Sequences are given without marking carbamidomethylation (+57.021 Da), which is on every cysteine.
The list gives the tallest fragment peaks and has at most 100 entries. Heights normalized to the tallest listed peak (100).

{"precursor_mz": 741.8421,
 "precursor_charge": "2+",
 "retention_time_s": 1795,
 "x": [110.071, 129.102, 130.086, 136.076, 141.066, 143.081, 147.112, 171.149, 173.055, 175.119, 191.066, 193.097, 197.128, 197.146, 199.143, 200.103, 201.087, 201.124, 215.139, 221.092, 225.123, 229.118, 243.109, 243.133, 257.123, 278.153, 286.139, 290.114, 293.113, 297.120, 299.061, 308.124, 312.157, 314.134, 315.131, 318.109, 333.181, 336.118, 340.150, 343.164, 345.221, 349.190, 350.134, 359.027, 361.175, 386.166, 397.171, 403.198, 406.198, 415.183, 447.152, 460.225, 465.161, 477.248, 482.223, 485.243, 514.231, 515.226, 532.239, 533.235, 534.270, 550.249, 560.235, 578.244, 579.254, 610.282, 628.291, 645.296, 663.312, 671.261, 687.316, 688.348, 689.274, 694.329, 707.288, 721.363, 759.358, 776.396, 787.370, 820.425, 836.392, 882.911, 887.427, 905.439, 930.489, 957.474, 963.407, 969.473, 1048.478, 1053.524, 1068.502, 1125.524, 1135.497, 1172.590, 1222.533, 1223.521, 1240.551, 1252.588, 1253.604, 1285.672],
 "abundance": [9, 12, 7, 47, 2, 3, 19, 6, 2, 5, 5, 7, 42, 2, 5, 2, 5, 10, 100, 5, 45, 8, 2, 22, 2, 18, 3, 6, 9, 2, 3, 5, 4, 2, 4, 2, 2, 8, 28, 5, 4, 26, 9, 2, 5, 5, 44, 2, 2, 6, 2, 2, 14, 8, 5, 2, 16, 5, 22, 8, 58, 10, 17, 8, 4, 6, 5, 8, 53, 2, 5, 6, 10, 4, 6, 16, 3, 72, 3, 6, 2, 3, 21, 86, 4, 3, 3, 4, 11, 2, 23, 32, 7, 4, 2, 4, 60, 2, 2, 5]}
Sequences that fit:
1. ELDGYELEGQAMK (firm, 99%)
PTMs: none
Molecular formula: C63H99N15O24S
Mass error: -0.8 ppm
Organism: Nezara viridula
Measured neutral mass: 1481.670 Da
Order taken from the database: E1-L2
Ion assignments:
mz,ion
147.112,y1
278.153,y2
349.190,y3
477.248,y4
534.270,y5
663.312,y6
776.396,y7
905.439,y8
1068.502,y9
1125.524,y10
1240.551,y11
243.133,b2
415.183,b4
578.244,b5
707.288,b6
129.102,y1-H2O
130.086,y1-NH3
460.225,y4-NH3
645.296,y6-H2O
887.427,y8-H2O
1222.533,y11-H2O
1223.521,y11-NH3
225.123,b2-H2O
340.150,b3-H2O
397.171,b4-H2O
560.235,b5-H2O
689.274,b6-H2O
215.139,a2
550.249,a5
173.055,int(DG)
193.097,int(GY-CO)
200.103,int(QA)
201.124,int(LD-CO)
221.092,int(GY)
229.118,int(LD)
257.123,int(GQA)
286.139,int(LDG)
293.113,int(YE)
297.120,int(EGQ-H2O)
315.131,int(EGQ)
336.118,int(DGY)
350.134,int(GYE)
386.166,int(EGQA)
406.198,int(YEL)
465.161,int(DGYE)
136.076,imm Y
Further peaks fit a co-eluting peptide: HTGYLNTVTVSPDGSLCASGGK (3+), giving y6 579.254, b7 787.370, y9 836.392, y11 1048.478, y12 1135.497

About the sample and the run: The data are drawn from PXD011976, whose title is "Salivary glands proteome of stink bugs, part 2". The biological material was derived from Nezara viridula. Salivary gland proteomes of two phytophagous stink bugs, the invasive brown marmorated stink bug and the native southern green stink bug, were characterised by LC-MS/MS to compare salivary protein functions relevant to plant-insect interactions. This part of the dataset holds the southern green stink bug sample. Proteins were digested with trypsin. The instrument in this experiment was Q Exactive Plus.